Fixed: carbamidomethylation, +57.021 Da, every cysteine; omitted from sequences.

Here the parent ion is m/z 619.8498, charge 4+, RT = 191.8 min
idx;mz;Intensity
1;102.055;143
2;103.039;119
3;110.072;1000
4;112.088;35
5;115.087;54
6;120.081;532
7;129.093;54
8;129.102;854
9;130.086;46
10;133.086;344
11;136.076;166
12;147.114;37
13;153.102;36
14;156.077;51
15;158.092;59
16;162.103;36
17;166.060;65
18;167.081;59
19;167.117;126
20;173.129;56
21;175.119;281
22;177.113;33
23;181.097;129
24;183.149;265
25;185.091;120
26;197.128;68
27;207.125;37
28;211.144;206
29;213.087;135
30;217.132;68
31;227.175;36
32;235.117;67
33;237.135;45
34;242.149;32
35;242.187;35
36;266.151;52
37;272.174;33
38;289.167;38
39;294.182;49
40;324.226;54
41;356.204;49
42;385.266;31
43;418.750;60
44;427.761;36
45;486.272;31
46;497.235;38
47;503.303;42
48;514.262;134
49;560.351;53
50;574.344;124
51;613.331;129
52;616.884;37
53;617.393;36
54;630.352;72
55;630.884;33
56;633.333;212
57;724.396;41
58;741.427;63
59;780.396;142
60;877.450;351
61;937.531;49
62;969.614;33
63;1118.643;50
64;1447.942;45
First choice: REVEVKLT[Phospho]PLILKPFGNSISR (confident, 99%)
Modified residues: phosphorylation on T8
Monoisotopic mass: 2475.3614 Da
Precursor error: +3.5 ppm
Bond coverage: 9 of 20
Protein: Delta(14)-sterol reductase LBR (LBR, Q14739)
Neutral mass: 2475.370 Da
Order not shown by the fragments: R1-E4, T8-I11, L12-K13, G16-S20
Fragment ions: y1 at 175.119, y6 at 633.333, y7 at 780.396, y8 at 877.450, y10 at 1118.643, b4 at 514.262, b5 at 613.331, b6 at 741.427, b7(2+) at 427.761, y1-17 at 158.092, b4-17 at 497.235, b6-17 at 724.396, b7-18(2+) at 418.750, b10-98(2+) at 574.344, b11-98(2+) at 630.884, internal PLI at 324.226, Imm-E at 102.055, Imm-R-17 at 112.088, Imm-F at 120.081

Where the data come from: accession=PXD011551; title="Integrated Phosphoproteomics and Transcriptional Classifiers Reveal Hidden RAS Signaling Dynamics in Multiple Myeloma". The biological material was derived from Homo sapiens. Recorded for this sample: health: multiple myeloma; strain: MM.1S; extract: phosphopeptide enrichment (Fe3+-IMAC). The proteins were cleaved with trypsin. Instrument: Q Exactive Plus (fragmentation by HCD).